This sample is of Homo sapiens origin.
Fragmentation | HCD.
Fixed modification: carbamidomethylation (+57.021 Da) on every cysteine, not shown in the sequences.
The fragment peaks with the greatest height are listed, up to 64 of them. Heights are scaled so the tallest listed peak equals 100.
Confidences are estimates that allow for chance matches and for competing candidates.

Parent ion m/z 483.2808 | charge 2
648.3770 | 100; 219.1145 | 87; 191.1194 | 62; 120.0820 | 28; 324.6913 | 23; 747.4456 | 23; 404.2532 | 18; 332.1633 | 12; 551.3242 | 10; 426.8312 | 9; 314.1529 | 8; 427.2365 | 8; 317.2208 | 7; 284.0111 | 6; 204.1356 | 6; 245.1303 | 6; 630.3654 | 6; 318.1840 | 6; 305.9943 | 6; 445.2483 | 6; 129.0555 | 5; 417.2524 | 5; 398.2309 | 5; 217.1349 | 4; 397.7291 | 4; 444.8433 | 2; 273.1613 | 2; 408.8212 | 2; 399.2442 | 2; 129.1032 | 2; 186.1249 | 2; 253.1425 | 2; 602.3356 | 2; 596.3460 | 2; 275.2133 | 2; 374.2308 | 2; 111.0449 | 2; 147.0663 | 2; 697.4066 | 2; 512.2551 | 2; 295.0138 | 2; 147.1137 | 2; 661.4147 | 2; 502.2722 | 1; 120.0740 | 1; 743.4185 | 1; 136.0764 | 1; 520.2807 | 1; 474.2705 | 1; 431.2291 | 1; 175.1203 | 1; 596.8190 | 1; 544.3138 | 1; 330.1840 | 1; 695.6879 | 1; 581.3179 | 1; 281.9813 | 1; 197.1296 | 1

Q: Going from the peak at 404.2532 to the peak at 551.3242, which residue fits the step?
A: Spacing 147.0710 -> phenylalanine (F), residue mass 147.0684.

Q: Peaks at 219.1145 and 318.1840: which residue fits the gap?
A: A gap of 99.0695 fits valine (V), residue mass 99.0684.

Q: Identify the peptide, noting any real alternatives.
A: AFVPFSIGK
Confidence: 0.99

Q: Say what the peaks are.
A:
120.0820	imm. F
129.1032	y1-H2O
147.1137	y1
186.1249	y2-H2O
191.1194	a2
197.1296	internal VP
204.1356	y2
217.1349	internal PF-CO
219.1145	b2
245.1303	internal PF
314.1529	internal PFS-H2O
317.2208	y3
318.1840	b3
324.6913	y6++
332.1633	internal PFS
374.2308	y7++
404.2532	y4
431.2291	internal VPFS
445.2483	internal PFSI
474.2705	parent-H2O++
502.2722	internal PFSIG
551.3242	y5
630.3654	y6-H2O
648.3770	y6
747.4456	y7

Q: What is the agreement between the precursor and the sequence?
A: By calculation the m/z is 483.2764, which means an error of +9.1 ppm.